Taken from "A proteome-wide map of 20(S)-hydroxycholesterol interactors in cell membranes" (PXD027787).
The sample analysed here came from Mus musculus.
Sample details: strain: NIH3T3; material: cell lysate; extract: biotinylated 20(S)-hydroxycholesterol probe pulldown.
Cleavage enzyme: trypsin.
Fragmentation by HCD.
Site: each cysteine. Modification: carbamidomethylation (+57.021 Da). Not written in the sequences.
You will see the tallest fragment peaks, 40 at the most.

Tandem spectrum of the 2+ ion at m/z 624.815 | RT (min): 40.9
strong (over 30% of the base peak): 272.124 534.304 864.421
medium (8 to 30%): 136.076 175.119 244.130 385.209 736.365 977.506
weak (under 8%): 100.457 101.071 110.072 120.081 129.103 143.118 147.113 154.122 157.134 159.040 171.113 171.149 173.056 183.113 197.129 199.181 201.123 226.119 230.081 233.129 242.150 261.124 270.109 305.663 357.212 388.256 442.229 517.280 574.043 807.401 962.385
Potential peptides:
* [+43.0058]-DILGASDPYVR | strong
Elemental formula: C54H85N15O19 | Intensity explained: 82% | Bond coverage: 7 of 10 | Taxon: Mus musculus | Precursor neutral mass: 1247.615 Da
Fragment annotation:
175.12 → y1
534.30 → y4
736.37 → y6
807.40 → y7
864.42 → y8
977.51 → y9
159.04 → b1
272.12 → b2
385.21 → b3
442.23 → b4
517.28 → y4-NH3
244.13 → a2
357.21 → a3
143.12 → internal LG-CO
171.11 → internal LG
233.13 → internal PY-CO
242.15 → internal LGA
261.12 → internal PY
136.08 → Y immonium